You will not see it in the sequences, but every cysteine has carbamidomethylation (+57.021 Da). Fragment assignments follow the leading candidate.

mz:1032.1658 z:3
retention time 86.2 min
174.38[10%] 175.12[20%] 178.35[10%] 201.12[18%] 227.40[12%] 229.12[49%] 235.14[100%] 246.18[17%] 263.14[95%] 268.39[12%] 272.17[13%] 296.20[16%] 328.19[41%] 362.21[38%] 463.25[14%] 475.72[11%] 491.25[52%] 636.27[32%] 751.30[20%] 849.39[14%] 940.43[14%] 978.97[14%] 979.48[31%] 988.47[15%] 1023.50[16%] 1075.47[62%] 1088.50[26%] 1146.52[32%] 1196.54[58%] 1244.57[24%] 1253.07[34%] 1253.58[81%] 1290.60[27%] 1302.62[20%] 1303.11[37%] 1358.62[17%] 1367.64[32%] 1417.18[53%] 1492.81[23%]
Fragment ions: {"VE-CO internal": 201.12, "VE internal": 229.12, "a(2)": 235.14, "y(2)": 246.18, "b(2)": 263.14, "VVE internal": 328.19, "b(3)": 362.21, "a(4)": 463.25, "b(4)": 491.25, "y(5)": 636.27, "y(6)": 751.30, "y(9)": 1075.47, "y(19)²⁺": 1088.50, "y(21)²⁺": 1196.54, "y(22)-NH3²⁺": 1244.57, "y(22)²⁺": 1253.07, "y(22)²⁺ iso1": 1253.58, "y(11)": 1290.60, "y(23)²⁺": 1302.62, "y(23)²⁺ iso1": 1303.11, "b(24)-H2O²⁺": 1358.62, "b(24)²⁺": 1367.64}
Likeliest peptide: YVVEVLTDAQVYSEHASKPNIDCDDVK (strong)
Chemical formula: C134H208N34O48S; Theoretical neutral mass: 3093.4601 Da; Share of listed intensity explained: 74%; From protein: Transcription initiation factor TFIID subunit 9 (TAF9, Q9SYH2); Protein positions: 43-69; Residues the ladder does not order: Y1-V2, T7-D8, A9-A16, S17-K18, P19-I21, C23-D24, V26-K27

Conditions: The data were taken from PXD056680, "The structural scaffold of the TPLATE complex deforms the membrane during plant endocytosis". Source species: Arabidopsis thaliana. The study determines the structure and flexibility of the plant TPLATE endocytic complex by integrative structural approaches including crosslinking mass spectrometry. Purified TPLATE complex crosslinked with DSSO in solution, reduced, alkylated, Trypsin/LysC digested; nanoLC on 50 cm μPAC C18 column, Orbitrap Fusion Lumos data-dependent acquisition with stepped HCD. Protein digestion was performed with trypsin.